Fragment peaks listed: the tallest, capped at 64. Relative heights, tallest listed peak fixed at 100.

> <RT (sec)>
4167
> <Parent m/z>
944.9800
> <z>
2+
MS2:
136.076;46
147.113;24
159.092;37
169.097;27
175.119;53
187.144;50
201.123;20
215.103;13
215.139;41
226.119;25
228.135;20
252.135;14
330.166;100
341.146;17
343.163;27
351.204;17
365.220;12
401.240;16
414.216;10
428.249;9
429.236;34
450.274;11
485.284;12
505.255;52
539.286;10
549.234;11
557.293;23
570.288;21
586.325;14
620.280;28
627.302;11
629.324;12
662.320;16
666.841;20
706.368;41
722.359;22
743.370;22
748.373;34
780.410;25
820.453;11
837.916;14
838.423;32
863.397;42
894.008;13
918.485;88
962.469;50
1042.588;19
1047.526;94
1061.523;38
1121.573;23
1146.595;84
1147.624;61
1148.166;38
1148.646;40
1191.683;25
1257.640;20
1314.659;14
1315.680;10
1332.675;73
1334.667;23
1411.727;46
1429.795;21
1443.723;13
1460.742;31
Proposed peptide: TLDVQWVEGLKDAQMR, probability 0.99
PTMs: none | Elemental formula: C82H133N23O26S | Error: -3.1 ppm | Intensity explained: 54% | Bond coverage: 11 of 15 | From protein: Lysine-specific demethylase 2B (Kdm2b, Q6P1G2)
What each peak is: 330.166 -> b3 | 1047.526 -> y9 | 918.485 -> y8 | 1146.595 -> y10 | 1332.675 -> y11 | 175.119 -> y1 | 505.255 -> y4 | 187.144 -> a2 | 215.139 -> b2 | 159.092 -> imm. W | 748.373 -> y6 | 429.236 -> b4 | 1460.742 -> y12 | 620.280 -> y5 | 343.163 -> internal DVQ | 780.410 -> y13^2 | 557.293 -> b5 | 722.359 -> y12-NH3^2 | 743.370 -> b6 | 666.841 -> y11^2 | 228.135 -> internal VQ | 401.240 -> a4 | 1314.659 -> y11-H2O | 837.916 -> y14^2 | 215.103 -> internal DV | 539.286 -> b5-H2O | 414.216 -> internal VQW
Likely also present: LVNTLNTVPSLGQSPGPVVVSNNSSAQR/3 at m/z 945.84, with 428.249 -> b4 | 662.320 -> y6 | 863.397 -> y8 | 962.469 -> y9 | 1411.727 -> y14

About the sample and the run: Taxonomy: Mus musculus. Sample conditions: material: nuclear extract; extract: GFP-trap immunoprecipitate. The proteins underwent trypsin digestion. Acquisition: HCD on Q Exactive HF-X.